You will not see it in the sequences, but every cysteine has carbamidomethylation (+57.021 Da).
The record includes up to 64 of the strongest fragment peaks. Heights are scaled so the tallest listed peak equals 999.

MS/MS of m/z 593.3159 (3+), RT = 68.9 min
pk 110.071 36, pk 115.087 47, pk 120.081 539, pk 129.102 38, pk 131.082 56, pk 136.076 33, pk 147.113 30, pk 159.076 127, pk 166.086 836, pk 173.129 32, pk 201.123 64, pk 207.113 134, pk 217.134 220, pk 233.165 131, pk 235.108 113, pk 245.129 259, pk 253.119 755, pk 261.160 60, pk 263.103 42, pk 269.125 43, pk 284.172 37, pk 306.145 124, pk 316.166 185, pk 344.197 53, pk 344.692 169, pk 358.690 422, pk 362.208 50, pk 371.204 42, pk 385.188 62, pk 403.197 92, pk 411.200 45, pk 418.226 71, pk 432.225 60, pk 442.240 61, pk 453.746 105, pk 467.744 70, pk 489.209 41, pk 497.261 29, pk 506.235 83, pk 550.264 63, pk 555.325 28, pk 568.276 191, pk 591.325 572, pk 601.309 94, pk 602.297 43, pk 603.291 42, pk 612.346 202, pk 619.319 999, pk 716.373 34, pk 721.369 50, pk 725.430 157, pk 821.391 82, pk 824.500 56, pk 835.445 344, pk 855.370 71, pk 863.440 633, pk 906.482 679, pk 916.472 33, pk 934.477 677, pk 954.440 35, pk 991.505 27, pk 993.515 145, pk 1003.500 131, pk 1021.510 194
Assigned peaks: 619.319 b5-CH4SO+, 120.081 immonium F, 612.346 y6+, 725.430 y7+, 233.165 a2+, 855.370 b7+, 442.240 y4+, 261.160 b2+, 824.500 y8+, 371.204 y3+, 129.102 y1-H2O+, 284.172 y2+, 110.071 immonium H, 954.440 b8+, 147.113 y1+, 555.325 y5+
Rank 1: FIQM(ox)FGDVVLGIASHK (good)
Elemental formula: C82H128N20O22S | Calculated monoisotopic mass: 1776.9233 Da | Precursor mass error: +1.5 ppm | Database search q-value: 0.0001 | Protein match: Pyruvate, phosphate dikinase (GQ588_03370, A0A857DGC1) | Location: 138-153 | Organism: Dehalobacter restrictus | Neutral mass: 1776.926 Da | Order taken from the database: F1-I2, Q3-D7

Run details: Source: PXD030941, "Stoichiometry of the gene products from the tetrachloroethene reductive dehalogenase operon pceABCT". Species of origin: Dehalobacter restrictus. The proteins underwent trypsin digestion. MS instrument: Orbitrap Exploris 480 | fragmentation: HCD.